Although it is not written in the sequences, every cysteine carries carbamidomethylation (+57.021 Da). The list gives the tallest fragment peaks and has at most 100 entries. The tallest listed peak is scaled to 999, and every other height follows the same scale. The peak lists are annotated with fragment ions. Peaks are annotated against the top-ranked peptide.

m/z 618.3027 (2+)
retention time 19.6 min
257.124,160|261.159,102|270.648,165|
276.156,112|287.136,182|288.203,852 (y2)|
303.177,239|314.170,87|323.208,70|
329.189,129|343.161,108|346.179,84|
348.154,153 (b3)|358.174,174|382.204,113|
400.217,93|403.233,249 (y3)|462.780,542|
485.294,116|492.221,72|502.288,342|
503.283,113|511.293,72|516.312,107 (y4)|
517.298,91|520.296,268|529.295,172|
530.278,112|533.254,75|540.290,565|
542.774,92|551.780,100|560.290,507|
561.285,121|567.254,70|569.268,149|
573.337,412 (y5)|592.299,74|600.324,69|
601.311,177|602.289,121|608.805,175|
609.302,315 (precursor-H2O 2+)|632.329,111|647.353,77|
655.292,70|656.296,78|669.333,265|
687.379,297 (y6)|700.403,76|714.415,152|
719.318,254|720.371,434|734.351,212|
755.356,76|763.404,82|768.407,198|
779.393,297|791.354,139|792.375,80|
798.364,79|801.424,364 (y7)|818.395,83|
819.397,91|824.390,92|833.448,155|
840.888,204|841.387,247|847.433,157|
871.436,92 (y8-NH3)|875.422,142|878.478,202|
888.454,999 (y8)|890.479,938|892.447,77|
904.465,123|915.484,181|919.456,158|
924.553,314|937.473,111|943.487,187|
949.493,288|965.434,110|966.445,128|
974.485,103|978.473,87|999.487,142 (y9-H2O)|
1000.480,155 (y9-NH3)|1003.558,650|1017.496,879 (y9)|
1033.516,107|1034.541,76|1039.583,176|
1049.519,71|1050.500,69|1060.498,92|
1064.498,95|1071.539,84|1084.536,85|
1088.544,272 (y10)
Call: FAESNNGLDLR
How sure: almost certain, 99%
Not ruled out: n/a
Mods: none
Calculated monoisotopic mass: 1234.5942 Da
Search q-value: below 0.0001
Source protein: Chaperone protein DnaK (dnaK, P95334)
Protein positions: 242-252
Protein's organism: Myxococcus xanthus
Measured neutral mass: 1234.591 Da
Order not fixed by the main ion series: L10-R11
Apparently also in the isolation window: ASQAVFDAAVEK, 2+, precursor 618.32. Ions: 276.156 y2 | 287.136 b3 | 358.174 b4 | 517.298 y5 | 632.329 y6 | 779.393 y7

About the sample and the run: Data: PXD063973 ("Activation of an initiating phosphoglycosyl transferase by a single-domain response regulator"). Taxon: Myxococcus xanthus DK 1622. Experimental condition: strain: DK1622 background; material: cells. Protein digestion was performed with trypsin. Fragmentation was carried out by HCD, with Orbitrap Exploris 480 as the instrument.